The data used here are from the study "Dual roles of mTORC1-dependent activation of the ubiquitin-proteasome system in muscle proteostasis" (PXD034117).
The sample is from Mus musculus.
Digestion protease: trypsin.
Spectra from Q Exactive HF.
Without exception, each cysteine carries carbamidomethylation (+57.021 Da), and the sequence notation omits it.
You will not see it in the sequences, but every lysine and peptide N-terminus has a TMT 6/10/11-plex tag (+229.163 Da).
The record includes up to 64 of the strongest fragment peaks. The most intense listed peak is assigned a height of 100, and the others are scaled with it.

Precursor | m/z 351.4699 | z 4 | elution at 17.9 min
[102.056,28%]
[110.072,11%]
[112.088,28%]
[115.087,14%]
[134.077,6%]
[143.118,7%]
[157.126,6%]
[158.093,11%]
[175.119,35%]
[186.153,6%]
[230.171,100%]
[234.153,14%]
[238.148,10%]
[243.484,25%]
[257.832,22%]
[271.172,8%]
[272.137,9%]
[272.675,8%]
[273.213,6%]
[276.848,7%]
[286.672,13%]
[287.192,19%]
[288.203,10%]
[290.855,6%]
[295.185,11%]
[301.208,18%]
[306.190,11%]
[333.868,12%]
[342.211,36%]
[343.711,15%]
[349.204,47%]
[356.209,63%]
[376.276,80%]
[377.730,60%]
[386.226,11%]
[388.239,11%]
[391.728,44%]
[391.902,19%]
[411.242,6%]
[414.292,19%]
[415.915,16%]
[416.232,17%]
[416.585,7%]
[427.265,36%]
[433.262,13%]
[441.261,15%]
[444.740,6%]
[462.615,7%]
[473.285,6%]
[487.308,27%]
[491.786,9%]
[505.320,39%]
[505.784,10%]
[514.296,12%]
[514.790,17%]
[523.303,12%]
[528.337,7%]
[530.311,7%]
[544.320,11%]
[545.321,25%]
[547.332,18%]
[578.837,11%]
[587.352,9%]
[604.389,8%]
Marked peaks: E immonium = 102.056; R-NH3 immonium = 112.088; cleaved tag = 230.171; b4+++ = 243.484; b3++ = 286.672; b1 = 287.192; b4-NH3++ = 356.209; y1 = 376.276; a2 = 388.239; b5-NH3++ = 391.728; b2 = 416.232; b6-NH3++ = 441.261; y2-H2O = 487.308; y2 = 505.320; b7-NH3++ = 505.784; b7++ = 514.296; y3 = 604.389
Possible sequences:
* GERRAVEK, probability 0.99
Modifications: only the fixed ones; Calculated mass: 1401.8458 Da; Error: +3.3 ppm; Explained intensity: 44%; Bonds covered: 7 of 7; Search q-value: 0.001; Source protein: Creatine kinase M-type (Ckm, P07310); Organism: Mus musculus; Order not fixed by the main ion series: none